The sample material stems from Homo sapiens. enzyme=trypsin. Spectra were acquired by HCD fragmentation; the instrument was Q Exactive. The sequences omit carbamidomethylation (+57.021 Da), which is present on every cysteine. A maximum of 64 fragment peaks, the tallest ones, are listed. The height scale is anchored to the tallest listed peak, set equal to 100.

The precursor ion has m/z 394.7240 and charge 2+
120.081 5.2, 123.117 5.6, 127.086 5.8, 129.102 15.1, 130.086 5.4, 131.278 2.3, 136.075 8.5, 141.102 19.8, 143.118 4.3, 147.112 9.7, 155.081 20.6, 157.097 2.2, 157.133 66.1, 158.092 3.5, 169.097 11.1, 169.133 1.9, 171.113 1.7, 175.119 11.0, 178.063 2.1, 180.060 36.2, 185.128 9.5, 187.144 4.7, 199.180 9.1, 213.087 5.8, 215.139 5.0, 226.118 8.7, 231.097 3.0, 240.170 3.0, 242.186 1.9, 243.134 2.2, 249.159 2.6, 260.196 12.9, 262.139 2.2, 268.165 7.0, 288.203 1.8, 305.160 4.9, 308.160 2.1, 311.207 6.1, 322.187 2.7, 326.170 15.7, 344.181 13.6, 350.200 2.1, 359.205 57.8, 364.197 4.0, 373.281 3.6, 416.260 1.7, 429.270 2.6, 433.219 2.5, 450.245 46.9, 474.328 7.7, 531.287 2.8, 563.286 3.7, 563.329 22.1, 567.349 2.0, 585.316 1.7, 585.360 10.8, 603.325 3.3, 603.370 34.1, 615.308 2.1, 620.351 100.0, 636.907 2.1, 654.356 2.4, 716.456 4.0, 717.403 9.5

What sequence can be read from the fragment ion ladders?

The 2+ precursor ion, m/z 394.7240, has neutral mass 787.433 Da.

y ions in order from the C-terminus, measured from water plus a proton (19.018):
y1 175.119: +156.101 = R
y2 322.187: +147.068 = F
y 450.245: +128.058 = a gap consistent with Q, or A + G
y 563.329: +113.084 = L/I
y 620.351: +57.022 = G
y 717.403: +97.052 = P
The whole peptide (MH+) lies 71.04 above the last y ion, matching A

In the b series, reading runs from the N-terminus and begins at a proton (1.007):
b2 169.097: +168.090 = a gap consistent with A + P
b3 226.118: +57.021 = G

What the steps support is APGL{128.058}FR; they leave the rest open. Read L as L or I.

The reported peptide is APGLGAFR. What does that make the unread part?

GA weighs 128.059, for the gap of 128.058.
Its calculated mass is 787.434 Da, and the precursor gives 787.433.

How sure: confident
Assignments: immonium F = 120.081; int(PG-CO) = 127.086; a2+ = 141.102; int(GL-CO) = 143.118; int(PG) = 155.081; y1-NH3+ = 158.092; b2+ = 169.097; int(GL) = 171.113; y1+ = 175.119; b3+ = 226.118; int(PGL) = 268.165; y2-NH3+ = 305.160; y2+ = 322.187; y7++ = 359.205; y4-NH3+ = 433.219; y4+ = 450.245; y5+ = 563.329; y6-NH3+ = 603.325; y6+ = 620.351; y7+ = 717.403